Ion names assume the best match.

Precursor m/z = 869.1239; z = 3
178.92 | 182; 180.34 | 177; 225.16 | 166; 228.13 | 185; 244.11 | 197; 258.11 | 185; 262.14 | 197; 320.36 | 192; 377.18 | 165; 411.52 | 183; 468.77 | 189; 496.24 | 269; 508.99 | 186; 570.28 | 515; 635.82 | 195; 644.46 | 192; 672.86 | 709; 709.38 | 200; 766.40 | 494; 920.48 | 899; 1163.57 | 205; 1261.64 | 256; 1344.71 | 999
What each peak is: y2 262.14, y12 1344.71, y12++ 672.86, y17++ 920.48, b2 258.11, b5 570.28, b7 766.40, b12 1261.64, internal PPDSV 496.24
Rank 1: EQLQAPVPPDSVPSLQNM(+15.99)GLLLDK
Confidence: 60%
Observed mass: 2604.350 Da

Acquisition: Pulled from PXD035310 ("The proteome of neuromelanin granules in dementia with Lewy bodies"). The biological material was derived from Homo sapiens. The digest was prepared with trypsin. Spectra were acquired by HCD fragmentation; the instrument was Orbitrap Fusion Lumos.